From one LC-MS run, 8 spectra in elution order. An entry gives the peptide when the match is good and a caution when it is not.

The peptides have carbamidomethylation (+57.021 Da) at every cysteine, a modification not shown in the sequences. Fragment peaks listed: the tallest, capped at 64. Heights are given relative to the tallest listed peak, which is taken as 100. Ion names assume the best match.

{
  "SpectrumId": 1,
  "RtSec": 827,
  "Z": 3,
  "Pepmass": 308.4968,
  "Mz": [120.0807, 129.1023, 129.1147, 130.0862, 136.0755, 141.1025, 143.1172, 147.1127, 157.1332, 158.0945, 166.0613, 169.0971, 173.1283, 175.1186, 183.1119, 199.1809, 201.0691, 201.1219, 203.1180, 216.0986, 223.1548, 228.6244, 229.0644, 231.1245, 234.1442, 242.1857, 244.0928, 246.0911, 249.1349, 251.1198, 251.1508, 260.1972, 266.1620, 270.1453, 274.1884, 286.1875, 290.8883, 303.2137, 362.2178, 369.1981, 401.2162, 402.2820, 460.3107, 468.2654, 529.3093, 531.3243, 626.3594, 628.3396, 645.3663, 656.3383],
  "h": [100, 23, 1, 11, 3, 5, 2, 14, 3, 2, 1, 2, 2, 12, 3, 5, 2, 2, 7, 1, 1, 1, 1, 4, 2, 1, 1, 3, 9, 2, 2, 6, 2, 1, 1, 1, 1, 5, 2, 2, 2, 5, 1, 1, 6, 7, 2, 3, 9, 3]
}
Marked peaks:
120.0807	imm. F
129.1147	imm. R
158.0945	y_1-NH3
175.1186	y_1
216.0986	NE-CO internal
244.0928	NE internal
246.0911	MN internal
251.1198	a_2
286.1875	y_2-NH3
303.2137	y_2
402.2820	y_3
531.3243	y_4
628.3396	y_5-NH3
645.3663	y_5
Plausible peptides:
  FMNEVKR 95%
Chemical formula: C40H66N12O11S
Neutral mass: 922.469 Da

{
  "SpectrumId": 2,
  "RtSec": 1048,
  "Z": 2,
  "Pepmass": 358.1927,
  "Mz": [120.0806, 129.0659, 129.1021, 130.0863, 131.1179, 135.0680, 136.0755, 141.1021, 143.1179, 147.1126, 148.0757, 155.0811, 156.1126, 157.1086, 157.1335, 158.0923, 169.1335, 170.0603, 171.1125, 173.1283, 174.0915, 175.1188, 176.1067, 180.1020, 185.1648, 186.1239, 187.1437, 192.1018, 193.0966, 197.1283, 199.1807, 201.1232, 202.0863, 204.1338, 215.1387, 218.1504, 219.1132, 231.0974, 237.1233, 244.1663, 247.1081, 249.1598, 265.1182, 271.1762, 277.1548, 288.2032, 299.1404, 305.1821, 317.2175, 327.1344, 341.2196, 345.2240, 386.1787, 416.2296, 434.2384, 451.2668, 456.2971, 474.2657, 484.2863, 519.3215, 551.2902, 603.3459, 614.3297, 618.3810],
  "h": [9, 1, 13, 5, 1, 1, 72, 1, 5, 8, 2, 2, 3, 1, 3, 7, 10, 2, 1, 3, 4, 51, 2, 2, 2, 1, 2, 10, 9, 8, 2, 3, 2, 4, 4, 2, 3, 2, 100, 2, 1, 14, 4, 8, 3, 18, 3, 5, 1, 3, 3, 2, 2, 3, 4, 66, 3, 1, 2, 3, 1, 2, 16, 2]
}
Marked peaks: -
Plausible peptides: none found
Neutral mass: 714.371 Da

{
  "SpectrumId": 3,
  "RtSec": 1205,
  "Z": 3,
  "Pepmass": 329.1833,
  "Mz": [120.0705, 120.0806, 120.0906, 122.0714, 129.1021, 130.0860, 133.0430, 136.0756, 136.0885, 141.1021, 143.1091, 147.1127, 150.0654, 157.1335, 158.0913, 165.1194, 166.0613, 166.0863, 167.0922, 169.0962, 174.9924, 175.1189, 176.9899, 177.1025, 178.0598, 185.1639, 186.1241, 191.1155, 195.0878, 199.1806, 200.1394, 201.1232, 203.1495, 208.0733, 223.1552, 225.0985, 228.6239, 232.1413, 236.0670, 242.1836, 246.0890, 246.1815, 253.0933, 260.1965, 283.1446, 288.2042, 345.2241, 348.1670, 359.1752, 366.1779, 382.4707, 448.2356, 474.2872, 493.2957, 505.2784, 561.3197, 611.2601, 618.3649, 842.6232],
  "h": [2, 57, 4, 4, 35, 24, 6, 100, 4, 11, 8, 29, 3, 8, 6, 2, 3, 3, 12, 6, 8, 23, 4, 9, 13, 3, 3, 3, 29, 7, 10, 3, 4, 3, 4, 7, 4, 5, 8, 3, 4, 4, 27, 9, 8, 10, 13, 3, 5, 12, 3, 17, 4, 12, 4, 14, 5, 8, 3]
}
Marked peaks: -
Plausible peptides: no reliable match
Neutral mass: 984.528 Da

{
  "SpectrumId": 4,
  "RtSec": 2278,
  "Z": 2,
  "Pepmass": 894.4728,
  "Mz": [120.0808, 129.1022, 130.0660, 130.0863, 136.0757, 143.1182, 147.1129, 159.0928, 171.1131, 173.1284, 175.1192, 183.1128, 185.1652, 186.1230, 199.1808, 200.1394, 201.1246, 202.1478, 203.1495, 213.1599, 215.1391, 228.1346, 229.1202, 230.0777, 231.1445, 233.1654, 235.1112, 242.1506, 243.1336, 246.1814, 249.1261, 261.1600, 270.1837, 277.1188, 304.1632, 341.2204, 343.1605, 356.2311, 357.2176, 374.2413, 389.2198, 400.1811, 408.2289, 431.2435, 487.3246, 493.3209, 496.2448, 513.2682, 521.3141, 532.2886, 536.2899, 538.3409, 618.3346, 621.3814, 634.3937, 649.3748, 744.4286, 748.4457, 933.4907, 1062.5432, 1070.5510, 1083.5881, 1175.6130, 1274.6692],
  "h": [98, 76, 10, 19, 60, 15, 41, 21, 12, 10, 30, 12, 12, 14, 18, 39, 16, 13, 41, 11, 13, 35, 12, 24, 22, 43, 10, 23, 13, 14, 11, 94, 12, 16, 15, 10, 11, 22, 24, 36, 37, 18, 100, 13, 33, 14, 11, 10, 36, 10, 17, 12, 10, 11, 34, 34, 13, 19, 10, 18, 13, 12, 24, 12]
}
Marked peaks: -
Plausible peptides: no reliable match
Neutral mass: 1786.931 Da

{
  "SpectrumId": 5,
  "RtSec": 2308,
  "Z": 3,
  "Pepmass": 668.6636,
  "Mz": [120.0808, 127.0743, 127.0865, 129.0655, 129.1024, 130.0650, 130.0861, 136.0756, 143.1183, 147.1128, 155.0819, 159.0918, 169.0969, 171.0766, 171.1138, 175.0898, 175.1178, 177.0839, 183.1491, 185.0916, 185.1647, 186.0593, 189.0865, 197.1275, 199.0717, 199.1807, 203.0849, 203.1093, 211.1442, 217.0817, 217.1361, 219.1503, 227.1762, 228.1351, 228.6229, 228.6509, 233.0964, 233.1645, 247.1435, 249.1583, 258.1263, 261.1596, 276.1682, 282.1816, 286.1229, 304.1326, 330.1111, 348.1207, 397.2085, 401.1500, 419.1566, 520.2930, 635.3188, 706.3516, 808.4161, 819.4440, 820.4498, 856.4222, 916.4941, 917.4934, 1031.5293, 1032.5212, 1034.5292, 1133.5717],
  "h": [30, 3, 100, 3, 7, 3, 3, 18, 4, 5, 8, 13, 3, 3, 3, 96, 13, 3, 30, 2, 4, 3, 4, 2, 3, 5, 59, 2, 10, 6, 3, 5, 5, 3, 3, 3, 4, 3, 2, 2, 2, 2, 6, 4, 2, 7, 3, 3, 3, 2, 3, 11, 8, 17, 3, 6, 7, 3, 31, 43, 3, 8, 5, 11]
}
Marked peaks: -
Plausible peptides: unidentified
Neutral mass: 2002.969 Da
Some peaks fit a peptide that may have been co-isolated: AMTDPIADMLTR (2+, m/z 667.82): y_1 175.1178, b_2 203.0849, y_2 276.1682, b_3 304.1326, b_4 419.1566, y_4 520.2930, y_5 635.3188, y_6 706.3516, y_7 819.4440, y_8 916.4941

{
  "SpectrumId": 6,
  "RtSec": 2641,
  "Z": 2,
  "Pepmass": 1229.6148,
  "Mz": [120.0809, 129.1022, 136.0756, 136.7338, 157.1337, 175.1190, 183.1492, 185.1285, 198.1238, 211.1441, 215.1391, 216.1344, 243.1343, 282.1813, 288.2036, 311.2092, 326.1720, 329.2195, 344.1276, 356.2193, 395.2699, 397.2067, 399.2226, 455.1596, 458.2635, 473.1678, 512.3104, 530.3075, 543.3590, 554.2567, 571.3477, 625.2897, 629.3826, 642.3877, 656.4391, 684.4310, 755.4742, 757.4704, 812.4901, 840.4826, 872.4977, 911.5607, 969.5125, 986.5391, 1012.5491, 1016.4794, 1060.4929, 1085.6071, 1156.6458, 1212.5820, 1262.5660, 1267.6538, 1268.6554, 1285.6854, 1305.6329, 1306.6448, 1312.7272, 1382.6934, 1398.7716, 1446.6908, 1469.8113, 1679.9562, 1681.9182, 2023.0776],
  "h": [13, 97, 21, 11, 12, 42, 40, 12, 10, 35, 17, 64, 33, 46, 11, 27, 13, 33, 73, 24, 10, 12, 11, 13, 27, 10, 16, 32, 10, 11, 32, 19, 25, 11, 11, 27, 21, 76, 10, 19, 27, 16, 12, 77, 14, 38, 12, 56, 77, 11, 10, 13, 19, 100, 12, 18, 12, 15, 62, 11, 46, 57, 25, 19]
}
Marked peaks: -
Plausible peptides: no peptide assigned
Neutral mass: 2457.215 Da

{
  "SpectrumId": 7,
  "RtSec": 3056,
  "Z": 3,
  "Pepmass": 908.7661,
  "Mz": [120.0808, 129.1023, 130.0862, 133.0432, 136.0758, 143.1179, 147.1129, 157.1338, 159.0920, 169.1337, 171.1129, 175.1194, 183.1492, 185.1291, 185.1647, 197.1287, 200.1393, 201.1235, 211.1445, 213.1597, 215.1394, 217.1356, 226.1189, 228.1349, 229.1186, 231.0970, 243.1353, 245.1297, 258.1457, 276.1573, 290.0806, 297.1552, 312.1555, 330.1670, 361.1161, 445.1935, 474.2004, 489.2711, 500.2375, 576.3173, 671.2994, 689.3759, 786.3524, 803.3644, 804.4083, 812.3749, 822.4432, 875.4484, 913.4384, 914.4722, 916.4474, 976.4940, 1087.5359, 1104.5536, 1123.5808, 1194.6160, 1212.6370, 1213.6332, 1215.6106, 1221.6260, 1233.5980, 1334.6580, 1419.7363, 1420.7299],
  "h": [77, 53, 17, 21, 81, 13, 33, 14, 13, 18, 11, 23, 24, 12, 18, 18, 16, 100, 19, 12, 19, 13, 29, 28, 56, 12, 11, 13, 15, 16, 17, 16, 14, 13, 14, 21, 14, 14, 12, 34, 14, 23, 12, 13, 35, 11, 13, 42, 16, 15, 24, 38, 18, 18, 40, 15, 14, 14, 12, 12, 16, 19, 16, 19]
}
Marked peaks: -
Plausible peptides: not identified
Neutral mass: 2723.276 Da

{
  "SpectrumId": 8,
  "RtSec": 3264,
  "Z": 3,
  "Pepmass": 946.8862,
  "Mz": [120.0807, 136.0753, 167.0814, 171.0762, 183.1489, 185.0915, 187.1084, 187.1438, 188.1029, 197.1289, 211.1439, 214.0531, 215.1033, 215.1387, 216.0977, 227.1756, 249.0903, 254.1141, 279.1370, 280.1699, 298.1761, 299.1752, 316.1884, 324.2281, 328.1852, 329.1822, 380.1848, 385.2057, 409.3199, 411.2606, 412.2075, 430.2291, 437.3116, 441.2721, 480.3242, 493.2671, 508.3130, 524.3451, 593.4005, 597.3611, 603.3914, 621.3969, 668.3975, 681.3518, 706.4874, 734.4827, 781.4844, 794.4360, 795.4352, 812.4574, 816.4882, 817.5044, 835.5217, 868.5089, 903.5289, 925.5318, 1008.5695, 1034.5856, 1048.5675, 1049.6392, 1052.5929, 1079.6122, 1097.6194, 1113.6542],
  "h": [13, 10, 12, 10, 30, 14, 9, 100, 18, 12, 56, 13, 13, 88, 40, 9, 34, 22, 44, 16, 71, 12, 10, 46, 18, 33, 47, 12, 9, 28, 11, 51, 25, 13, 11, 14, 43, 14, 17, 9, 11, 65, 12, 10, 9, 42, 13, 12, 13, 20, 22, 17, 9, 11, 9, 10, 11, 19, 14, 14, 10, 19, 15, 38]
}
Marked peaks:
187.1438	a_2
197.1289	b_2-H2O
215.1387	b_2
279.1370	y_2
298.1761	PLS internal
316.1884	y_3-CH4SO
324.2281	LLP internal
329.1822	b_3
380.1848	y_3
411.2606	LPLS internal
430.2291	b_4
437.3116	LLPL internal
493.2671	y_4
508.3130	PLSPL internal
597.3611	PTAILT internal
621.3969	PLSPLI internal
681.3518	b_7-H2O
794.4360	b_8-H2O
812.4574	b_8
816.4882	y_7
903.5289	y_8
925.5318	b_9
1008.5695	b_10-H2O
1079.6122	b_11-H2O
1097.6194	b_11
1113.6542	y_10
Plausible peptides:
  TLNTPTAILTALSTTLLPLSPLIITM[+15.9949]L 90%
Chemical formula: C130H228N28O39S
Neutral mass: 2837.637 Da

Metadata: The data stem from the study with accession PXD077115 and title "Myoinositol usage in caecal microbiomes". The sample comes from Gallus gallus. Peptides were produced with trypsin as the protease. Instrument: Q Exactive HF, HCD.